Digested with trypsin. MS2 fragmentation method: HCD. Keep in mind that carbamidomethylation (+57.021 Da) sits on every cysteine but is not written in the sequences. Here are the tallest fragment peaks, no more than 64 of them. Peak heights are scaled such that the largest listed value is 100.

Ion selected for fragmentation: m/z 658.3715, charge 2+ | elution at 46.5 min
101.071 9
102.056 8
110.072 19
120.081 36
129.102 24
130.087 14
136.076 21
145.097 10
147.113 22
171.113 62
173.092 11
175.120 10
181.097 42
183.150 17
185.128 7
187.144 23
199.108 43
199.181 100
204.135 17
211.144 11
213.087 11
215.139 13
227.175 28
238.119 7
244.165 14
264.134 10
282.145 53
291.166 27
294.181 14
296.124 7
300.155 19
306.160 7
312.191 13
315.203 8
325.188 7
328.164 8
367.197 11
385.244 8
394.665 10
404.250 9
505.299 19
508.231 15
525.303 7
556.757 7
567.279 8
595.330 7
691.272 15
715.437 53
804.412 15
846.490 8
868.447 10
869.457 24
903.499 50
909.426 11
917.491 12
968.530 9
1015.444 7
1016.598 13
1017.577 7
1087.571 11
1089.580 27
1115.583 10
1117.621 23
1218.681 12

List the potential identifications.
PTTIGMPLTISGK
Assignment confidence: high
Lower-ranked matches: none close

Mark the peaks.
171.113 [a2]; 282.145 [b3-18]; 715.437 [y7]; 903.499 [y9]; 199.108 [b2]; 181.097 [b2-18]; 291.166 [y3]; 129.102 [y1-18]; 1117.621 [y11]; 187.144 [TI-28 internal]; 147.113 [y1]; 300.155 [b3]; 505.299 [y5]; 204.135 [y2]; 183.150 [PL-28 internal]; 130.087 [y1-17]; 294.181 [PLT-18 internal]; 215.139 [TI internal]; 312.191 [PLT internal]; 1218.681 [y12]; 211.144 [PL internal]; 404.250 [y4]

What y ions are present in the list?
y1, y2, y3, y4, y5, y7, y9, y11 and y12.

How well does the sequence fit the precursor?
m/z (calc) = 658.3681; error = +5.1 ppm.